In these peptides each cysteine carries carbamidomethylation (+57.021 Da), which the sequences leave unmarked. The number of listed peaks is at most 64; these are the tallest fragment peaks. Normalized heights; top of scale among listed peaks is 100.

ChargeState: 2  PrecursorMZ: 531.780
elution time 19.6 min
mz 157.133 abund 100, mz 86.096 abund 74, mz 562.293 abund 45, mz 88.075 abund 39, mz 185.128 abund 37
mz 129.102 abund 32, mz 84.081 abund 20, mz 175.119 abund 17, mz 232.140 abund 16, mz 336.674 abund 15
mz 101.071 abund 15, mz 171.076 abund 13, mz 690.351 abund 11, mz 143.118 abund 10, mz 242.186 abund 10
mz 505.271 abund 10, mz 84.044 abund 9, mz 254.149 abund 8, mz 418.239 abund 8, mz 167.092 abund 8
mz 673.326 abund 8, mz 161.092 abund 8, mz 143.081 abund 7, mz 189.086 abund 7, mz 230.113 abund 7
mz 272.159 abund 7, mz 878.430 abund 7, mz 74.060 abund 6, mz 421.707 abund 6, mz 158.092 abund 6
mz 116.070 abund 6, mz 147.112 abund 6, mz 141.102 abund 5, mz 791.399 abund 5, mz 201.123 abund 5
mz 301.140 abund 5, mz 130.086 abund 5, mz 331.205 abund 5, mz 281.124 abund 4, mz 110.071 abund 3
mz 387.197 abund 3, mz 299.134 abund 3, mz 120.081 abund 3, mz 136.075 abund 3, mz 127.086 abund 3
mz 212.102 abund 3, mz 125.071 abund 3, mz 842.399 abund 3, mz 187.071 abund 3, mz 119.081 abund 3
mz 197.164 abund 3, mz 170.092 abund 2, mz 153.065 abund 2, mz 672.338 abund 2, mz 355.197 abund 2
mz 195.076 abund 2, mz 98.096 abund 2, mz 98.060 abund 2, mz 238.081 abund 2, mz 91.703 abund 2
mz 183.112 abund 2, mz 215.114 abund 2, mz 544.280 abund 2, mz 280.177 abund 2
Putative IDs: {"ALSTQGSSVGR": "99%"}
Modified residues: none
Formula: C42H75N15O17
Monoisotopic mass: 1061.5465 Da
Backbone bonds with an ion: 9 of 10
Residues whose order the peaks leave open: A1-L2
Matched peaks:
imm(T): 74.060
imm(Q-NH3): 84.044
imm(L/I): 86.096
imm(Q): 101.071
a2: 157.133
y1-NH3: 158.092
ST-CO internal: 161.092
ST-H2O internal: 171.076
y1: 175.119
LS-H2O internal: 183.112
b2: 185.128
ST internal: 189.086
LS internal: 201.123
TQ-H2O internal: 212.102
y2-NH3: 215.114
TQ internal: 230.113
y2: 232.140
b3-H2O: 254.149
b3: 272.159
y3: 331.205
y7-H2O(2+): 336.674
b4-H2O: 355.197
y8-H2O(2+): 387.197
y4: 418.239
y5: 505.271
y6-H2O: 544.280
y6: 562.293
y7-H2O: 672.338
y7-NH3: 673.326
y7: 690.351
y8: 791.399
y9: 878.430

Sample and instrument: Protease used: trypsin. Tandem mass spectra were obtained by HCD.